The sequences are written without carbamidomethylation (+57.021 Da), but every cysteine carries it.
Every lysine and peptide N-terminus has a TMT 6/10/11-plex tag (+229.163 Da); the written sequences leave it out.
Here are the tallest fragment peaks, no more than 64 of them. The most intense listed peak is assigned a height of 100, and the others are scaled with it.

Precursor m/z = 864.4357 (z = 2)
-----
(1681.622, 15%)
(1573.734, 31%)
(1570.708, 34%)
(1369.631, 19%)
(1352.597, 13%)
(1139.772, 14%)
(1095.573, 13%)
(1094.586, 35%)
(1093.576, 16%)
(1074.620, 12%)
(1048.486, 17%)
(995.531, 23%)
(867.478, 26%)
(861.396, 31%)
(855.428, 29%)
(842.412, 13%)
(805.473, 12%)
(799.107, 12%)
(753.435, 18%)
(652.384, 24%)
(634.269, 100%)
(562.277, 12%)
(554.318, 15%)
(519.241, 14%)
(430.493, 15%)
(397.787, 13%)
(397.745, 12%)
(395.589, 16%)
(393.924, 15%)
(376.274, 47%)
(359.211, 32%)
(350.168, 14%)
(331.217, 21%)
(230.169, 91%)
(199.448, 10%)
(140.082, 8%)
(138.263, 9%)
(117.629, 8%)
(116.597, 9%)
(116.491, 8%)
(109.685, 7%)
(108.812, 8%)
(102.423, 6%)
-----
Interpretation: ECDVQNTFEK (0.99)
PTMs: only the fixed ones
Error: -1.9 ppm
Intensity explained: 52%
Backbone bonds with an ion: 8 of 9
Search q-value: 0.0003
Protein match: 3-ketoacyl-[acyl-carrier-protein] reductase beta subunit (CBR4, A0ABI7WR85)
Position in protein: 60-69
Species: Felis catus
Order not shown by the fragments: F8-E9
Ion assignments:
ion	m/z
b3	634.269
cleaved tag	230.169
y1	376.274
b1	359.211
b5	861.396
prec-18^2+	855.428
y5	867.478
y3	652.384
y6	995.531
a1	331.217
y4	753.435
b2	519.241
b9	1352.597

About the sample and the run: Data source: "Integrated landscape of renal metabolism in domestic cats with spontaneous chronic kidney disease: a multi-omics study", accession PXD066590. Species: Felis catus. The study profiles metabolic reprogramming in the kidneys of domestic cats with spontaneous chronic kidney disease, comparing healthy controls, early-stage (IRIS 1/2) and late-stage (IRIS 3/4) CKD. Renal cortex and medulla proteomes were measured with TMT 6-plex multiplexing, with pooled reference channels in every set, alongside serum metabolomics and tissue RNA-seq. Sample details: material: kidney cortex. Enzyme used for proteolysis: trypsin. Instrument = Orbitrap Fusion Lumos.